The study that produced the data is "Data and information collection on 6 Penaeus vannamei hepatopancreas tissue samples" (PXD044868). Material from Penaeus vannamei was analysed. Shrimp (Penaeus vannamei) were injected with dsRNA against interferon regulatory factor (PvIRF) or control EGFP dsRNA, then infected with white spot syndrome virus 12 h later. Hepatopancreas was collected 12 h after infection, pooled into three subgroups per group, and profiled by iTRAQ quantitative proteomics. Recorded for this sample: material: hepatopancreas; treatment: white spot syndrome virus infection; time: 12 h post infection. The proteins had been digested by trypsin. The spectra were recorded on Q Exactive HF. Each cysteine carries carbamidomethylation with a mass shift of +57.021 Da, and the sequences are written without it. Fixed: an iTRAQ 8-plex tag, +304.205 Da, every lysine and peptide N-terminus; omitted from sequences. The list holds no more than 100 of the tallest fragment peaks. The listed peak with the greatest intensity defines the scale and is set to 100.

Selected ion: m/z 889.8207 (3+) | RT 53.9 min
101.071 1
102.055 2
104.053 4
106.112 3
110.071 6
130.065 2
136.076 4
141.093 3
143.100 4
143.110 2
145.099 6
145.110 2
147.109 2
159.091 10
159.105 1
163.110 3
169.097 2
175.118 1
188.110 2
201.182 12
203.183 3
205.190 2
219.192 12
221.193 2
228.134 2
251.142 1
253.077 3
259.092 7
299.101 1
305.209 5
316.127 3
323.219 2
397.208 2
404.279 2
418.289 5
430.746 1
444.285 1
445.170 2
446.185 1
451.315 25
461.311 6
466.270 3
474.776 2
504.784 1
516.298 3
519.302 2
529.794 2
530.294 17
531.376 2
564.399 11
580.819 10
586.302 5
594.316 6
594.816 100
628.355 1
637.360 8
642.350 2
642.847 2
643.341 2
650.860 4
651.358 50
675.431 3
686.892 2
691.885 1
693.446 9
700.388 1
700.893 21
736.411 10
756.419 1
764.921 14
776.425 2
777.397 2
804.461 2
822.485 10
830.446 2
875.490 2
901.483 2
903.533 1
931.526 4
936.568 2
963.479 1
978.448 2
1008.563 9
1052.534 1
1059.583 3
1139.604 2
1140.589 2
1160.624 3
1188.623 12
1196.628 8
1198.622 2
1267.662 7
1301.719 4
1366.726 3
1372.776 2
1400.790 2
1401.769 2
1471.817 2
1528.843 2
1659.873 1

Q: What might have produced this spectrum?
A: RPQSSAQEIVAGMWEELK - 0.99

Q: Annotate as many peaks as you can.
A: b8^2+ = 594.816 | b9^2+ = 651.358 | y1 = 451.315 | b10^2+ = 700.893 | b7^2+ = 530.294 | b12^2+ = 764.921 | b8 = 1188.623 | y2 = 564.399 | y4 = 822.485 | imm. W = 159.091 | b11^2+ = 736.411 | y5 = 1008.563 | y3 = 693.446 | y7 = 1196.628 | internal EE = 259.092 | y8 = 1267.662 | b1 = 461.311 | whole tag = 305.209 | b8-NH3^2+ = 586.302 | b9 = 1301.719 | b6 = 931.526 | imm. M = 104.053 | b7 = 1059.583 | y9 = 1366.726 | internal WE = 316.127 | y3-H2O = 675.431 | b6^2+ = 466.270 | a8 = 1160.624 | b10 = 1400.790 | b11 = 1471.817 | y6 = 1139.604 | a10 = 1372.776 | internal VAG = 228.134 | imm. E = 102.055 | internal WEE = 445.170 | b9-NH3^2+ = 642.847 | b12 = 1528.843 | b9-H2O^2+ = 642.350 | b13^2+ = 830.446 | imm. Q = 101.071 | b10-H2O^2+ = 691.885 | y5^2+ = 504.784 | b13 = 1659.873 | b16^2+ = 1052.534 | b5^2+ = 430.746 | internal AGMW = 446.185 | b4-NH3 = 756.419 | a6 = 903.533

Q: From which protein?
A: Hemolymph clottable protein (A8DR94), residues 778 to 795 (other genes whose proteins hold it: 1).